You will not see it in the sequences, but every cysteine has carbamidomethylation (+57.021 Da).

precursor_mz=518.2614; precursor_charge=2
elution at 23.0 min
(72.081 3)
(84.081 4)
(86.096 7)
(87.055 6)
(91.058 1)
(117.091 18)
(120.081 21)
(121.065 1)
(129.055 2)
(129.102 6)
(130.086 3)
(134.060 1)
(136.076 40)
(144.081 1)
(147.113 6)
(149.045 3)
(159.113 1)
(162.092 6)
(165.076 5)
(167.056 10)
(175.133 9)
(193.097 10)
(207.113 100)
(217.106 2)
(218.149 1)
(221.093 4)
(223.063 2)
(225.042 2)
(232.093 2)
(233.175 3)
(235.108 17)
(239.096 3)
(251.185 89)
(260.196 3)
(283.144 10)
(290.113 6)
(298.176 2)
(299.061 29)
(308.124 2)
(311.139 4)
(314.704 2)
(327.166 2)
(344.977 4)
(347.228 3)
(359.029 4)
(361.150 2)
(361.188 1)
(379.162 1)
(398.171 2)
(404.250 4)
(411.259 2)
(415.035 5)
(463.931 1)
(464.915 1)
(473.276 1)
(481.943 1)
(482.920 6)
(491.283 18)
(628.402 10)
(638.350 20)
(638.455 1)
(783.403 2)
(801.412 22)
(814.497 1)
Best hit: SFYFSGSLK (confidence 99%)
Modified residues: none
Error: +0.9 ppm
Explained intensity: 52%
Cleavages seen: 7 of 8
Stretches of unproven order: S1-F2
Peak assignments: [(84.081, "immonium K-NH3"), (86.096, "immonium L/I"), (120.081, "immonium F"), (129.102, "y1-H2O"), (130.086, "y1-NH3"), (136.076, "immonium Y"), (147.113, "y1"), (207.113, "a2"), (232.093, "int(SGS)"), (235.108, "b2"), (260.196, "y2"), (283.144, "int(FY-CO)"), (311.139, "int(FY)"), (347.228, "y3"), (379.162, "int(FSGS)"), (398.171, "b3"), (404.250, "y4"), (473.276, "y5-H2O"), (491.283, "y5"), (638.350, "y6"), (783.403, "y7-H2O"), (801.412, "y7")]

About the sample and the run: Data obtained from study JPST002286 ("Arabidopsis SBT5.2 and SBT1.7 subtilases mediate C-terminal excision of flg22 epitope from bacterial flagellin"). Experimental condition: organism: Arabidopsis thaliana; strain: Columbia; material: native 2D gel piece of submerged culture medium; genotype: wild type; medium: B5 liquid medium with 1% sucrose; extract: in-gel Lys-C/trypsin digest. Protein digestion was performed with trypsin. The spectra come from Q Exactive, and fragmentation was by HCD.